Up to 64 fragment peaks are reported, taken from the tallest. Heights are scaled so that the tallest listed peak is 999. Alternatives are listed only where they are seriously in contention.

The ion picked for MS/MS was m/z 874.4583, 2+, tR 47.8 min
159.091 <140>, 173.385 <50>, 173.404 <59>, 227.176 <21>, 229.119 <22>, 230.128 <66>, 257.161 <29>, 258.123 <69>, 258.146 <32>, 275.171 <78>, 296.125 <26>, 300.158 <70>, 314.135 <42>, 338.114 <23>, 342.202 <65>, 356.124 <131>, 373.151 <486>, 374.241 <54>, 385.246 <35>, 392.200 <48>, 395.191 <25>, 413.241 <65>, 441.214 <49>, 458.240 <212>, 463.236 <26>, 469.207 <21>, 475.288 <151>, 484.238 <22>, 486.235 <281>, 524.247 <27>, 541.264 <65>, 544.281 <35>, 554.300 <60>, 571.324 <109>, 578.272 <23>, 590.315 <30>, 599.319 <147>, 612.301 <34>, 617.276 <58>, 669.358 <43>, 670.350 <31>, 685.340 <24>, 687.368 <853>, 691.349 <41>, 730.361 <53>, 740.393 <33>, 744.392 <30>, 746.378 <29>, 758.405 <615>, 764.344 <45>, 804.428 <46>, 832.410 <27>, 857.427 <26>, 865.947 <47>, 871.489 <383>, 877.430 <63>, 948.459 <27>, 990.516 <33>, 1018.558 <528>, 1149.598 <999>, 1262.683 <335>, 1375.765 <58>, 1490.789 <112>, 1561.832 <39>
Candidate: WADLIMFLAPDTVQK - 99%
PTMs: none
Explained intensity: 87%
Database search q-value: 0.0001
Neutral mass: 1746.902 Da
Stretches of unproven order: Q14-K15
Labelled peaks:
Imm-W	159.091
int(LI)	227.176
int(DL)	229.119
a2	230.128
y2-H2O	257.161
b2	258.123
y2-NH3	258.146
y2	275.171
int(PDT-H2O)	296.125
int(ADL)	300.158
int(PDT)	314.135
int(DLI)	342.202
b3	373.151
y3	374.241
int(IMF)	392.200
int(ADLI)	413.241
a4	458.240
int(MFLA)	463.236
y4	475.288
b4	486.235
int(PDTVQ)	541.264
a5	571.324
y5	590.315
b5	599.319
y6-H2O	669.358
y6	687.368
b6	730.361
y7-H2O	740.393
y7	758.405
parent-NH3 2+	865.947
y8	871.489
b7	877.430
b8	990.516
y9	1018.558
y10	1149.598
y11	1262.683
y12	1375.765
y13	1490.789
y14	1561.832

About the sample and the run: Organism of origin: Ferrimicrobium acidiphilum DSM 19497. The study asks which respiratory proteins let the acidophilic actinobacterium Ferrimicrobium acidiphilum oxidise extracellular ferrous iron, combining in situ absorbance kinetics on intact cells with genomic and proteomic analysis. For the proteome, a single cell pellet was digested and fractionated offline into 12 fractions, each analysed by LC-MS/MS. The digesting enzyme was trypsin. The peptide ions were fragmented by HCD; the mass spectrometer was Orbitrap Fusion.